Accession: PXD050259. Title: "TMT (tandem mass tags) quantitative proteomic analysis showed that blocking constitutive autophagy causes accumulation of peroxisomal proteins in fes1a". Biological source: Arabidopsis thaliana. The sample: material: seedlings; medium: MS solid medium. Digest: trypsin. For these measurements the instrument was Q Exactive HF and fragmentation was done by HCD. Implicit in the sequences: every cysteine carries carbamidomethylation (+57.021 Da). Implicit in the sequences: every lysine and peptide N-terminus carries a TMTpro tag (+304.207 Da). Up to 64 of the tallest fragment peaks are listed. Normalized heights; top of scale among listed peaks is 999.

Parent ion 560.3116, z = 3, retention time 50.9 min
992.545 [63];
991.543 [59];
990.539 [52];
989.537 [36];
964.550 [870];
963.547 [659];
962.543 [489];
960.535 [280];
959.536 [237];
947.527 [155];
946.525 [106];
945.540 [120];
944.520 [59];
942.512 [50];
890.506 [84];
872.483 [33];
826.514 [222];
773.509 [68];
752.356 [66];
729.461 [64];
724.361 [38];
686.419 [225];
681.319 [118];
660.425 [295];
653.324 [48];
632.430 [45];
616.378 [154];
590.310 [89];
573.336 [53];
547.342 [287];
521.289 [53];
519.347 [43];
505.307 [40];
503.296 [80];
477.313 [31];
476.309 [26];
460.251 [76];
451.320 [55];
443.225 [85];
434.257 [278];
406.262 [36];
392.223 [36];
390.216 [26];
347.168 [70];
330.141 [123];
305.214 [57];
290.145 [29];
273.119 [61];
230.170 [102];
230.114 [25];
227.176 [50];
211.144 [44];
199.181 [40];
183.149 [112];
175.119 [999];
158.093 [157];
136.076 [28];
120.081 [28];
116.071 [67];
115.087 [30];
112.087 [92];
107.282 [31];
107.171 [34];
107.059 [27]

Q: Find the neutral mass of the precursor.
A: Multiplying (m/z − 1.00728) by 3 gives a neutral mass of 1677.913 Da.

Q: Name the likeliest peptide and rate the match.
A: ESCATPILTQVR (confident, 99%)

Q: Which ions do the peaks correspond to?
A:
175.12  y1 +R
503.30  y4 +TQV
616.38  y5 +L
729.46  y6 +I
826.51  y7 +P
434.26  b1 +E
521.29  b2 +S
681.32  b3 +C
752.36  b4 +A
158.09  y1-NH3
406.26  a1
653.32  a3
724.36  a4
112.09  imm(R-NH3)
305.21  cleaved tag

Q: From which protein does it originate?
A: Acclimation of photosynthesis to environment (APE1, A0A219HZL6), residues 163 to 174 (shared; other genes: 6).

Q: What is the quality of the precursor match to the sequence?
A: The error is +5.1 ppm, given a calculated m/z of 560.3088.